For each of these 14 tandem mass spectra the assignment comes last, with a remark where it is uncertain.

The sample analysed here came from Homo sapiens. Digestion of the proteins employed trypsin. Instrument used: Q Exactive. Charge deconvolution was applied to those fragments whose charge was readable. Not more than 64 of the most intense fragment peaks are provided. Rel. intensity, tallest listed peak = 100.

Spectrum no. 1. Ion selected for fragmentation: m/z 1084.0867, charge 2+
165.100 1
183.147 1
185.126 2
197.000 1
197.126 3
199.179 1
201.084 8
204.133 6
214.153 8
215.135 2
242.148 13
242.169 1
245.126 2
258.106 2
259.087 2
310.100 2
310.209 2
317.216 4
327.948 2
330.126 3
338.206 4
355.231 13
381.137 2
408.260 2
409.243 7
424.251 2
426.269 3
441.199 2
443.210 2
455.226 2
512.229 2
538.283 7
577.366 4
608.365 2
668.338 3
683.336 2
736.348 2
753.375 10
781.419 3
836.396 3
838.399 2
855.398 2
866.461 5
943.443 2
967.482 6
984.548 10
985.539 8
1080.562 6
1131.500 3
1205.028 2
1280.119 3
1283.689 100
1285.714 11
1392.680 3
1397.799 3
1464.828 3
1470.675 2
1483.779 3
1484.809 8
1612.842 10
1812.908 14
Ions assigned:
1283.689 → y11
242.148 → b2
355.231 → b3
984.548 → y8
1612.842 → y14
753.375 → b7-H2O
214.153 → a2
201.084 → int(AE)
409.243 → b4-NH3
538.283 → b5-NH3
204.133 → y2
866.461 → b8-H2O
338.206 → b3-NH3
577.366 → y5
317.216 → y3
781.419 → int(PFYFIL)
668.338 → int(PFYFI)
426.269 → b4
330.126 → int(AEE)
245.126 → int(PF)
185.126 → int(LA)
408.260 → b4-H2O
443.210 → int(LAEE)
Top candidate: QLLAEESLPTTPFYFILGK [0.99]
Chemical formula: C104H159N21O29
Theoretical neutral mass: 2166.1613 Da
Share of listed intensity explained: 65%
Cleavages seen: 9 of 18
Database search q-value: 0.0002

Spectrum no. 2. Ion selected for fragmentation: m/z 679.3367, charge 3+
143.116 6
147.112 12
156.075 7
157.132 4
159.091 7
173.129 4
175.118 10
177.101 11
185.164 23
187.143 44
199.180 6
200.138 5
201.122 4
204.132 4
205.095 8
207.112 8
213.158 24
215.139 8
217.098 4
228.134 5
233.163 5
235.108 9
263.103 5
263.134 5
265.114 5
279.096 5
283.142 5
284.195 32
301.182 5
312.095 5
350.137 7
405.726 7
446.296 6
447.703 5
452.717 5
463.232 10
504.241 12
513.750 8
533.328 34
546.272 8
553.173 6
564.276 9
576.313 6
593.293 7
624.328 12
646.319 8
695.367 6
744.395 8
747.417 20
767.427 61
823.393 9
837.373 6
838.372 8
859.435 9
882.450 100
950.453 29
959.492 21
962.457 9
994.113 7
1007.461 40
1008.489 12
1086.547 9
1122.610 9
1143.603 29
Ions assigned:
882.450 → y8
767.427 → y7
533.328 → y5
950.453 → b9
504.241 → b10 2+
147.112 → y1
463.232 → b4
564.276 → int(PDHLT)
1086.547 → y10
215.139 → y4-NH3 2+
446.296 → y4
576.313 → b5
Top candidate: IPDHLTSGEGFDSFSSLVK [0.99]
Chemical formula: C91H138N22O31
Theoretical neutral mass: 2034.9898 Da
Share of listed intensity explained: 36%
Cleavages seen: 9 of 18
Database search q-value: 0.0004

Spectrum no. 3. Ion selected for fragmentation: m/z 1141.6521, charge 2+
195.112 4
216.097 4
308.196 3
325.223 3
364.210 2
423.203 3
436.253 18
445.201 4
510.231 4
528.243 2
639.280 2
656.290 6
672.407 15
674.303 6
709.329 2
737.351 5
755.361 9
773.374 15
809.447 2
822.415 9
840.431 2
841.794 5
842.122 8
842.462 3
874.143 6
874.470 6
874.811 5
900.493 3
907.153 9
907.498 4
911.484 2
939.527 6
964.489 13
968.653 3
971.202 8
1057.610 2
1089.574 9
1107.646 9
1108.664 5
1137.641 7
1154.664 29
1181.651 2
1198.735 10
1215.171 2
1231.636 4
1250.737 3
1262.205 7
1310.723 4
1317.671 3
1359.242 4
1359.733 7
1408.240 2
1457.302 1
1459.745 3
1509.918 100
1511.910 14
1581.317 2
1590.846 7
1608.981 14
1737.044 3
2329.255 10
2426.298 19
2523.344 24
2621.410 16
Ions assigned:
1509.918 → y15
773.374 → b8
1608.981 → y16
1198.735 → y12
755.361 → b8-H2O
674.303 → b7
656.290 → b7-H2O
445.201 → b5
1737.044 → y17
968.653 → y10
528.243 → b6-H2O
Top candidate: AASQSTQVPTITEGVAAALLLLK [0.90]
Chemical formula: C101H176N26O33
Theoretical neutral mass: 2281.2893 Da
Share of listed intensity explained: 33%
Cleavages seen: 6 of 22
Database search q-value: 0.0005

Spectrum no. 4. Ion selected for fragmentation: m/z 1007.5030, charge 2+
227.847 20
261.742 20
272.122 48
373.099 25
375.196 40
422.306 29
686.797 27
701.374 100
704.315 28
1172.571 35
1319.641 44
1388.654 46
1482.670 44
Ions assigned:
272.122 → b3
1319.641 → y12
375.196 → y3
1172.571 → y11
Top candidate: DGVFLYFEDNAGVIVNNK [0.60]

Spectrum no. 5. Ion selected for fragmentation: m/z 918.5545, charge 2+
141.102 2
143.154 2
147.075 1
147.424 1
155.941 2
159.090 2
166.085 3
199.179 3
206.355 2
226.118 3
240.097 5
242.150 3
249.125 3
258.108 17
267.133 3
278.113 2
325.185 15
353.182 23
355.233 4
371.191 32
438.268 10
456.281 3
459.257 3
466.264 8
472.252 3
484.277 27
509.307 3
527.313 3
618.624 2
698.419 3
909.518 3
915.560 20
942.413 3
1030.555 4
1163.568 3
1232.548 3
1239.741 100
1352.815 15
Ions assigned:
1239.741 → y11
371.191 → b3
484.277 → b4
353.182 → b3-H2O
915.560 → y8
258.108 → b2
325.185 → int(PQV)
1352.815 → y12
438.268 → int(IPQV)
466.264 → b4-H2O
240.097 → b2-H2O
355.233 → int(QLI)
226.118 → int(PQ)
472.252 → int(PLFN)
242.150 → int(QL)
698.419 → int(PLFNIL)
456.281 → a4
Top candidate: EQLIIPQVPLFNILAK [0.90]
Chemical formula: C88H146N20O22
Theoretical neutral mass: 1835.0921 Da
Share of listed intensity explained: 84%
Cleavages seen: 5 of 15
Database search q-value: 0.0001

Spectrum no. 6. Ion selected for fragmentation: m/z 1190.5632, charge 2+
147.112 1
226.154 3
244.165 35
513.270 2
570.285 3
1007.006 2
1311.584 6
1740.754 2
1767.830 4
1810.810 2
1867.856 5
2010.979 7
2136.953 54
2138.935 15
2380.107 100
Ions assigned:
2380.107 → precursor
2136.953 → b22
244.165 → y2
2010.979 → y21
1311.584 → b12
1867.856 → b19
226.154 → y2-H2O
570.285 → y6
1810.810 → b18
513.270 → y5
147.112 → y1
Top candidate: [Gln->pyro-Glu]-QEEPPPGPQRPDQSAAAAGPGDPK [0.90]
Chemical formula: C101H154N30O37
Theoretical neutral mass: 2379.1091 Da
Share of listed intensity explained: 90%
Cleavages seen: 6 of 23
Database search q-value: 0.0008

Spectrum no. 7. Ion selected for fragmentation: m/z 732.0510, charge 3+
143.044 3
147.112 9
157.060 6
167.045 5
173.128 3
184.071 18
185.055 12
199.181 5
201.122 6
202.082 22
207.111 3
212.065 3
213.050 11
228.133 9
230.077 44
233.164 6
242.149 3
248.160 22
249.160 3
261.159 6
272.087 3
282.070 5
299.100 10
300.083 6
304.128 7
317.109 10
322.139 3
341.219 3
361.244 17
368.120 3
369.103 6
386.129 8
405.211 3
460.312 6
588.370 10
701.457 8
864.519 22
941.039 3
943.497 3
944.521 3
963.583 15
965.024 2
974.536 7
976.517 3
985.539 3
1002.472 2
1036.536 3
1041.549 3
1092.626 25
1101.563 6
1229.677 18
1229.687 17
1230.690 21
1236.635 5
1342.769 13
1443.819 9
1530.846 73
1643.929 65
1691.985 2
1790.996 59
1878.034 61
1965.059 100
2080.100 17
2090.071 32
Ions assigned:
1965.059 → y17
1530.846 → y13
1643.929 → y14
1878.034 → y16
1790.996 → y15
230.077 → b2
1092.626 → y9
202.082 → a2
864.519 → y7
248.160 → y2
1230.690 → y10 M+1
361.244 → y3
1229.687 → y10
2080.100 → y18
963.583 → y8
1342.769 → y11
213.050 → b2-NH3
299.100 → b3-H2O
317.109 → b3
588.370 → y5
147.112 → y1
1443.819 → y12
228.133 → int(QV)
386.129 → b4-H2O
701.457 → y6
304.128 → int(SSF-H2O)
300.083 → b3-NH3
261.159 → int(FL)
201.122 → int(LS)
460.312 → y4
233.164 → int(FL-CO)
341.219 → int(LQV)
405.211 → int(YLQ)
242.149 → int(LQ)
322.139 → int(SSF)
212.065 → b2-H2O
173.128 → int(LS-CO)
Top candidate: NDSSFLSTLHEVYLQVLTK [0.99]
Chemical formula: C99H156N24O32
Theoretical neutral mass: 2193.1317 Da
Share of listed intensity explained: 81%
Cleavages seen: 18 of 18
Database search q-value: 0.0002

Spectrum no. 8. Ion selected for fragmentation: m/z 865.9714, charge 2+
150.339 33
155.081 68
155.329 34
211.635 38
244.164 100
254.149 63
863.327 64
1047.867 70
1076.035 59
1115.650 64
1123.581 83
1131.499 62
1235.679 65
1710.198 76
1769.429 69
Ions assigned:
244.164 → y2
155.081 → b2
1235.679 → y10
254.149 → b3
Top candidate: GPVELLEEFVFQVPK [0.90]
Chemical formula: C83H127N17O23
Theoretical neutral mass: 1729.9291 Da
Share of listed intensity explained: 31%
Cleavages seen: 4 of 14
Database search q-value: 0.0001

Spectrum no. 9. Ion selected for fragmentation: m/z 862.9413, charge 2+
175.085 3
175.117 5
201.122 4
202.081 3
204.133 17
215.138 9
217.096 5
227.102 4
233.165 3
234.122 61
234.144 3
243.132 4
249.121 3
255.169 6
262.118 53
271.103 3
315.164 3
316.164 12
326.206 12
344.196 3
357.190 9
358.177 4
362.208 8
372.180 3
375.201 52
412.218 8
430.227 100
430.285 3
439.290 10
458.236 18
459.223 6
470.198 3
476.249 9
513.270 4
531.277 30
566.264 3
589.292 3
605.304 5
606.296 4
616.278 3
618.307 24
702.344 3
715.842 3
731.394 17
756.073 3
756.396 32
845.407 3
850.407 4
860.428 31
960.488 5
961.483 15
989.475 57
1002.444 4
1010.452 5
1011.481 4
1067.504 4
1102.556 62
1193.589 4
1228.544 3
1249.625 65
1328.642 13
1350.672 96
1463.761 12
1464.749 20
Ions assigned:
430.227 → y4
1350.672 → y12
1249.625 → y11
1102.556 → y10
234.122 → a2
989.475 → y9
262.118 → b2
375.201 → b3
860.428 → y8
531.277 → y5
618.307 → y6
458.236 → b4-H2O
204.133 → y2
731.394 → y7
1463.761 → y13
357.190 → b3-H2O
476.249 → b4
215.138 → int(LT)
412.218 → y4-H2O
362.208 → int(FLT)
459.223 → b4-NH3
605.304 → b5-H2O
358.177 → b3-NH3
227.102 → int(PE)
201.122 → int(LS)
243.132 → int(LE)
606.296 → b5-NH3
513.270 → y5-H2O
344.196 → int(FLT-H2O)
315.164 → y3-H2O
249.121 → int(TF)
Top candidate: NFLTFLEELSTPEGK [0.99]
Chemical formula: C79H121N17O26
Theoretical neutral mass: 1723.8669 Da
Share of listed intensity explained: 79%
Cleavages seen: 11 of 14
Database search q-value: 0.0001

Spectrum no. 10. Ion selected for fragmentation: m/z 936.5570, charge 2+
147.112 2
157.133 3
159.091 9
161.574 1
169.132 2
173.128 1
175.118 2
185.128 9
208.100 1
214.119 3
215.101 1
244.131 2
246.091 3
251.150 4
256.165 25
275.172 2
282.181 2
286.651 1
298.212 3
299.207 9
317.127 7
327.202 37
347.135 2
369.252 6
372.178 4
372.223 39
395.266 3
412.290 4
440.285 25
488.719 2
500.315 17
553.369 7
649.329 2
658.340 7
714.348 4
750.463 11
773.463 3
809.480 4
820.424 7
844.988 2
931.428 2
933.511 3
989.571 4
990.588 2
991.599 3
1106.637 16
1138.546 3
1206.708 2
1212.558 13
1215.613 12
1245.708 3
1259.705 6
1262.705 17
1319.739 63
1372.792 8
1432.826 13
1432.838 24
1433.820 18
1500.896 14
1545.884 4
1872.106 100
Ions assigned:
1872.106 → precursor
1319.739 → y13
372.223 → y4
327.202 → b4
256.165 → b3
440.285 → b5
1433.820 → y14 M+1
500.315 → y5
1262.705 → y12
1106.637 → y10
1500.896 → b15
1432.826 → y14
750.463 → y7
185.128 → b2
299.207 → a4
1372.792 → b14
553.369 → b6
1259.705 → b13
251.150 → int(IH)
412.290 → a5
298.212 → int(AIL)
991.599 → y9
1245.708 → y12-NH3
214.119 → int(AAA)
773.463 → y15 2+
157.133 → a2
147.112 → y1
275.172 → y3
215.101 → int(VD)
Top candidate: LAAAILGGVDQIHIKPGAK [0.99]
Chemical formula: C85H146N24O23
Theoretical neutral mass: 1871.0993 Da
Share of listed intensity explained: 76%
Cleavages seen: 14 of 18
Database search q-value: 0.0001

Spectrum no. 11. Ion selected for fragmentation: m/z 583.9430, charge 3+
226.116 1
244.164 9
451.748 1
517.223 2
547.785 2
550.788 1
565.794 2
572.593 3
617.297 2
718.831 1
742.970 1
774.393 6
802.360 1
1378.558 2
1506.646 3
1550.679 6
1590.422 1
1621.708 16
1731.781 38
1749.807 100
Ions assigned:
1749.807 → precursor
1621.708 → y15
244.164 → y2
774.393 → y7
1550.679 → y14
1506.646 → b14
1378.558 → b13
617.297 → y11 2+
517.223 → b5
802.360 → b15 2+
451.748 → y8 2+
Top candidate: KADSDSEDKGEESKPK [0.99]
Chemical formula: C70H116N20O32
Theoretical neutral mass: 1748.8065 Da
Share of listed intensity explained: 74%
Cleavages seen: 8 of 15
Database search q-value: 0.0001

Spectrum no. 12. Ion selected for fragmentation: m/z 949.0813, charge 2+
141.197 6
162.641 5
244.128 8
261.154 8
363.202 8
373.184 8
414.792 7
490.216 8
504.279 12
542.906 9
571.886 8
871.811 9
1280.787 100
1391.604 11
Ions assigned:
1280.787 → y11
504.279 → b5
244.128 → b3
373.184 → b4-H2O
Top candidate: TAAFLIPLLVWITTLPK [0.60]

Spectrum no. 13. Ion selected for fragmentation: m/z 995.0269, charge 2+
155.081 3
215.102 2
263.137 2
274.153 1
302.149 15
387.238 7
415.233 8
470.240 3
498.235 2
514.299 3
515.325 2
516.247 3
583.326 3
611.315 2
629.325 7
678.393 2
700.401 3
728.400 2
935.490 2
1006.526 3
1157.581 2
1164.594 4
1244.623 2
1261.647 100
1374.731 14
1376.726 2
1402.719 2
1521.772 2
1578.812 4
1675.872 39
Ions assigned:
1261.647 → b12
1675.872 → y15
629.325 → y5
728.400 → y6
611.315 → y5-H2O
1157.581 → y10-NH3
1244.623 → b12-NH3
Top candidate: ISIGSYPPSKKCVTCHLR [0.25]

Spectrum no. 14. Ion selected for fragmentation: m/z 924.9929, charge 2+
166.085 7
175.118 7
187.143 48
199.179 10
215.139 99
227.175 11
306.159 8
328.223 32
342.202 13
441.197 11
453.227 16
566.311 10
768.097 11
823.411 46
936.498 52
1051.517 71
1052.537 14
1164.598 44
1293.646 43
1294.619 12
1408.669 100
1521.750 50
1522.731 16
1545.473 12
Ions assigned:
1408.669 → y11
215.139 → b2
1051.517 → y8
936.498 → y7
1521.750 → y12
187.143 → a2
823.411 → y6
1164.598 → y9
1293.646 → y10
328.223 → b3
453.227 → y3
342.202 → int(LLD)
227.175 → int(LL)
199.179 → int(LL-CO)
566.311 → y4
306.159 → y2
175.118 → y1
Top candidate: TLLLDELDIQELFMR [0.99]
Chemical formula: C83H137N19O26S
Theoretical neutral mass: 1847.9703 Da
Share of listed intensity explained: 89%
Cleavages seen: 12 of 14
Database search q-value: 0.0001